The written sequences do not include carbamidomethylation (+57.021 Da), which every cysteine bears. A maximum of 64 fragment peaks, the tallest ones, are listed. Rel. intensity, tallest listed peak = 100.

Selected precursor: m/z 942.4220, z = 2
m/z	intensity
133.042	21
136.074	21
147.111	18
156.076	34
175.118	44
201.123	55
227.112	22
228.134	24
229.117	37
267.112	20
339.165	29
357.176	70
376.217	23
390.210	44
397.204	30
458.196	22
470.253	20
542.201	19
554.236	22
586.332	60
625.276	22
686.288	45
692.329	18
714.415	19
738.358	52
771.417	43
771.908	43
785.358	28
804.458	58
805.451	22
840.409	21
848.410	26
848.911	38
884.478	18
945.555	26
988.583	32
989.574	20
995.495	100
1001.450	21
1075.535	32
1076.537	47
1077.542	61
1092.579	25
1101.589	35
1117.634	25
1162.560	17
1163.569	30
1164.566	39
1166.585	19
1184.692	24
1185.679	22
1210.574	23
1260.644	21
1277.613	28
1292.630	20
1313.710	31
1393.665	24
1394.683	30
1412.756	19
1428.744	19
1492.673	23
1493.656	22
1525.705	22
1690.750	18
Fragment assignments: y_1 +H (156.08), y_2 +A (227.11), y_6 (686.29), y_7 +V (785.36), y_9 +PL (995.50), y_12 +GGT (1210.57), b_3 +GGI (228.13), b_6-NH3 (542.20), immonium C(cam) (133.04)
Assignment: GGICNGDGGTPLVCEGLAH (90%)
Mods: only the fixed ones; Molecular formula: C76H122N24O28S2; Calculated mass: 1882.8302 Da; Intensity explained: 16%; Protein match: Azurocidin (AZU1, P20160); Observed mass: 1882.829 Da; Specificity: one end was not made by the enzyme; Order not fixed by the main ion series: G1-I3, C4-D7, G8-T10, P11-L12, C14-L17

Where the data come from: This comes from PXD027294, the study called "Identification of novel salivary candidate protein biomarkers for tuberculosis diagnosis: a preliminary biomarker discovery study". The sample was taken from Homo sapiens. Recorded for this sample: material: saliva. Digested with trypsin. Instrument and fragmentation method: Q Exactive, HCD.